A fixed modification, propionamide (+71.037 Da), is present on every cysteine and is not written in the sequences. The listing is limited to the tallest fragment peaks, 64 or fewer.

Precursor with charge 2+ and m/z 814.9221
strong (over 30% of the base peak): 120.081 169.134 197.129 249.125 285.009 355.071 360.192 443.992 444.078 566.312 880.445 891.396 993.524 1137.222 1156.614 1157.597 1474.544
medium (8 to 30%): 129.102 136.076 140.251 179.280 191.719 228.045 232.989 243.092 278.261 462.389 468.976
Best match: EFPVYLWQPFFR, 0.90
Modified residues: none; Theoretical neutral mass: 1627.8187 Da; Precursor mass error: +6.7 ppm; Share of listed intensity explained: 37%; Bonds covered: 4 of 11; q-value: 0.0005; From protein: Protein Niban 1 (NIBAN1, Q9BZQ8); Protein's organism: Homo sapiens; Observed mass: 1627.830 Da; Residues whose order the peaks leave open: E1-V4, W7-Q8, P9-R12
Peak assignments:
mz,ion
120.081,F immonium
136.076,Y immonium
249.125,a2
360.192,internal-PVY
566.312,y4
880.445,y6
993.524,y7
1156.614,y8

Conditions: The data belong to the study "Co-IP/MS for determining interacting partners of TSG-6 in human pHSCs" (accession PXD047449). The analysed material came from Homo sapiens. Conditions of this sample: material: primary hepatic stellate cells; treatment: vehicle (PBS); time: 1 h; extract: anti-His tag co-immunoprecipitation. Proteins were proteolysed with trypsin. Measured on Orbitrap Fusion (HCD).